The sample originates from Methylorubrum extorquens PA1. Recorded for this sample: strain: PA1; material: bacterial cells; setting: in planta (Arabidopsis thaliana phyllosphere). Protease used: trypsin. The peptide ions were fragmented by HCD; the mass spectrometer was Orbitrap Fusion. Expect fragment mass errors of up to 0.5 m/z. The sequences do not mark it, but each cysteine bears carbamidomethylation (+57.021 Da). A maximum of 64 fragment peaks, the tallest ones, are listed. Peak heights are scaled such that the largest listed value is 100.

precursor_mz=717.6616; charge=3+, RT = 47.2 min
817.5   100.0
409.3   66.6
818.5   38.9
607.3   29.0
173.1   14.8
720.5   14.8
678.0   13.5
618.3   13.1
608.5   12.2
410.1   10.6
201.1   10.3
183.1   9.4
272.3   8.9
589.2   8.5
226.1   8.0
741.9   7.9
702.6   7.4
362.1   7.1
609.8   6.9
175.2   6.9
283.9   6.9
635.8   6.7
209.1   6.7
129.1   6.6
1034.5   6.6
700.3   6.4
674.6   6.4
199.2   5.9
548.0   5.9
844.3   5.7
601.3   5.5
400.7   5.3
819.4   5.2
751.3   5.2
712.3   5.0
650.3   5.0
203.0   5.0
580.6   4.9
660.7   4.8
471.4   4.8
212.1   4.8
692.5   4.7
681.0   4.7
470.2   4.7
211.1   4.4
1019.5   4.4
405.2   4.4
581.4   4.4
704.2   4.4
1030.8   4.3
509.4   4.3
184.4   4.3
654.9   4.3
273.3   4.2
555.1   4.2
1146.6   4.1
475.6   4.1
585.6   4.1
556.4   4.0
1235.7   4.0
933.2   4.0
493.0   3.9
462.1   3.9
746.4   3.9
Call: SLASETSDDQSGGVPLSDTER
Assignment confidence: 99%
PTMs: none | Monoisotopic mass: 2149.9611 Da | Precursor mass error: +0.9 ppm | Intensity explained: 56% | Bond coverage: 10 of 20 | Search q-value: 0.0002 | From protein: MucR family transcriptional regulator (KEC54_00640, A0AAX3WF34)
Ion assignments: a2 at 173.1, y1 at 175.2, b2-H2O at 183.1, b2 at 201.1, b3 at 272.3, y3 at 405.2, y7++ at 409.3, y5 at 607.3, y5 13C at 608.5, b13++ at 618.3, y13++ at 681.0, y6 at 720.5, y7 at 817.5, y7 13C at 818.5, b10 at 1034.5, b13 at 1235.7